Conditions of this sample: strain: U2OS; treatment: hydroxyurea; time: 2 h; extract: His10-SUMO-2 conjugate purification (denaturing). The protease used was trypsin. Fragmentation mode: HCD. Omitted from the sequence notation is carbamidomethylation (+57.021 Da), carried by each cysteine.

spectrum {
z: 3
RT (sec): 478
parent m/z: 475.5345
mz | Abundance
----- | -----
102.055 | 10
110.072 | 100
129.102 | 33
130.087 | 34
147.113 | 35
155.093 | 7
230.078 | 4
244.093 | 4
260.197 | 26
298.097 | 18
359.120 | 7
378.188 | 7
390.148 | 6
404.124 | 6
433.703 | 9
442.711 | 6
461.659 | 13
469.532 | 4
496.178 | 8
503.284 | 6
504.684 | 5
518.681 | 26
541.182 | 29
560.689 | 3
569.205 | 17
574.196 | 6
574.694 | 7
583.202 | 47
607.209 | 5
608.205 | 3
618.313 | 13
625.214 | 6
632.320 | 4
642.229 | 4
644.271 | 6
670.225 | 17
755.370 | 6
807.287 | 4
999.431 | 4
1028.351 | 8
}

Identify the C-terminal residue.
That is lysine (K).

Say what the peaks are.
147.113 = y1, 260.197 = y2, 503.284 = y4, 618.313 = y5, 755.370 = y6, 378.188 = y6²⁺, 442.711 = y7²⁺, 999.431 = y8, 644.271 = y10²⁺, 298.097 = b2, 541.182 = b4, 670.225 = b5, 807.287 = b6, 461.659 = b7²⁺, 518.681 = b8²⁺, 583.202 = b9²⁺, 129.102 = y1-H2O, 130.087 = y1-NH3, 433.703 = y7-H2O²⁺, 574.196 = b9-H2O²⁺, 574.694 = b9-NH3²⁺, 642.229 = a5, 469.532 = p-H2O³⁺, 230.078 = internal-DN, 244.093 = internal-QD, 359.120 = internal-DNE, 404.124 = internal-CQD, 496.178 = internal-EHDN, 102.055 = Imm-E, 110.072 = Imm-H

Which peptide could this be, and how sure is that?
HCQDEHDNEIK
P(correct): 0.99

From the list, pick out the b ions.
b2, b4, b5, b6, b7, b8 and b9.